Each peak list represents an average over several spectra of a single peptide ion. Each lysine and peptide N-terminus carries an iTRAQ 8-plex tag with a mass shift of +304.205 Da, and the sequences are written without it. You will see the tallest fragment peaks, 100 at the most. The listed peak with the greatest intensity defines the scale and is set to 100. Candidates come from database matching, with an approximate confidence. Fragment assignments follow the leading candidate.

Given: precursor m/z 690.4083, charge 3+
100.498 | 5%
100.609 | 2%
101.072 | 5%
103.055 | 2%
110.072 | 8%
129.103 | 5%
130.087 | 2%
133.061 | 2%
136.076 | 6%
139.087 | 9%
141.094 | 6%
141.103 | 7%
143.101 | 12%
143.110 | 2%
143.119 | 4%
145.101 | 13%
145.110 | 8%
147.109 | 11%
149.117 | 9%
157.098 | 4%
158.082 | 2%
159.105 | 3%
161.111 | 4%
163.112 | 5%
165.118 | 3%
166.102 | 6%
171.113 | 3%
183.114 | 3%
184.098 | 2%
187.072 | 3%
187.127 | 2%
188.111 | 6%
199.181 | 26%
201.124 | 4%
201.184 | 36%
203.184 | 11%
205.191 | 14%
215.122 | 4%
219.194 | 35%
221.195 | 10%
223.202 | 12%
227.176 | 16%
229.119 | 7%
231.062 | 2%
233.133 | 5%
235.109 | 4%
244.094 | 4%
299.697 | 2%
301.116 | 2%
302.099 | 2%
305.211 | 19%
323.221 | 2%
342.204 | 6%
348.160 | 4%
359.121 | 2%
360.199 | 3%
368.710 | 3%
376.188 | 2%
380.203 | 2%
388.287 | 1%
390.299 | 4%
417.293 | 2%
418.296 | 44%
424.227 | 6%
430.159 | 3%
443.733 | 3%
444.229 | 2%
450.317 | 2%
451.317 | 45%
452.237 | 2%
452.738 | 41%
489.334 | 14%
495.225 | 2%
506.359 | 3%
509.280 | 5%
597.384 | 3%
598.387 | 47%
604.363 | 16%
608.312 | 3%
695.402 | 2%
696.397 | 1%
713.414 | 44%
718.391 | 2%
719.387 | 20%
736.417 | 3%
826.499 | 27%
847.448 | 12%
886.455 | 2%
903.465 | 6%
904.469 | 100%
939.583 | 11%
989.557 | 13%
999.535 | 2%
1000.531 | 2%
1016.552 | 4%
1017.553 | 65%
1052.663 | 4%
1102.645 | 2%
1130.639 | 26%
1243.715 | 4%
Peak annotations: 101.072 is Imm-Q | 143.119 is int GL-CO | 171.113 is int GL | 187.072 is int AD | 199.181 is int LL-CO | 201.124 is int LD-CO | 227.176 is int LL | 229.119 is int LD | 231.062 is int DD | 244.094 is int DQ | 299.697 is y2(2+) | 301.116 is int DQG | 302.099 is int ADD | 305.211 is whole tag | 342.204 is int LLD | 359.121 is int DDQ | 376.188 is int LDF | 390.299 is a1 | 418.296 is b1 | 430.159 is int ADDQ | 451.317 is y1 | 489.334 is b2 | 598.387 is y2 | 604.363 is b3 | 695.402 is y3-H2O | 696.397 is y3-H2O+i | 713.414 is y3 | 719.387 is b4 | 826.499 is y4 | 847.448 is b5 | 886.455 is b6-H2O | 904.469 is b6 | 939.583 is y5 | 989.557 is a7 | 999.535 is b7-H2O | 1000.531 is b7-NH3 | 1017.553 is b7 | 1052.663 is y6 | 1102.645 is a8 | 1130.639 is b8 | 1243.715 is b9
Candidate sequences:
1) IADDQGLLLLDFK [0.99]
PTMs: only the fixed ones | Elemental formula: C81[13C]14H157N21[15N]2O27 | Monoisotopic mass: 2068.2030 Da | Share of listed intensity explained: 62% | Bond coverage: 12 of 12 | Source protein: Uncharacterized protein YjgR (yjgR, P39342)

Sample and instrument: The material is from Escherichia coli. Fragment ions were generated by HCD.